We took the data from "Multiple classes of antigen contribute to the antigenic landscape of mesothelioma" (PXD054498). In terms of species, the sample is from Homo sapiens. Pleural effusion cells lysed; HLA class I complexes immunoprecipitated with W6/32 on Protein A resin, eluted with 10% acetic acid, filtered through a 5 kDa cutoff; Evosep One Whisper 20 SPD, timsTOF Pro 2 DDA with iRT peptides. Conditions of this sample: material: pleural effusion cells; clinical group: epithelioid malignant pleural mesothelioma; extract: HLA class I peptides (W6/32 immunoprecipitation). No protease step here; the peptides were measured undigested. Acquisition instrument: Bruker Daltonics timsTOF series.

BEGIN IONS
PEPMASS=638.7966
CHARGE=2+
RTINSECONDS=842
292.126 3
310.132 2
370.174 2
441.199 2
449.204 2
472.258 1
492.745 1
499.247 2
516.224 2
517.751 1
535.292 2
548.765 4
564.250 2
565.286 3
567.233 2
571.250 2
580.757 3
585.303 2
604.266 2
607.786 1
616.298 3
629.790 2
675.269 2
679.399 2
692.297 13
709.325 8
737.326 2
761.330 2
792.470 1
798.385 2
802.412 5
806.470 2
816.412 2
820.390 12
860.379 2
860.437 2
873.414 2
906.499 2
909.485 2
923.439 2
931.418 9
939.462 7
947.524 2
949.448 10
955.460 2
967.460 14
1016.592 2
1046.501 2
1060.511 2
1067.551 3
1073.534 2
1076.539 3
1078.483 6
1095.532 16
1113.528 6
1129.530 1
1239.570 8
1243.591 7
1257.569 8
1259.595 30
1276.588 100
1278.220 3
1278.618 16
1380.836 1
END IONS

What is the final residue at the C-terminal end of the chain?
Residue: tyrosine (Y).

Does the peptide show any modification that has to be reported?
No.

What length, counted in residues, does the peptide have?
Its length is 9 residues.

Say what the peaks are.
292.13 → y(2)-H2O
310.13 → y(2)
449.20 → b(3)
585.30 → y(4)
629.79 → p-H2O(2+)
675.27 → b(5)-NH3
692.30 → b(5)
820.39 → b(6)
939.46 → a(7)
949.45 → b(7)-H2O
967.46 → b(7)
1078.48 → b(8)-NH3
1095.53 → b(8)
1276.59 → p

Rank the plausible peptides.
REYNEKFQY
Match confidence: secure, 99%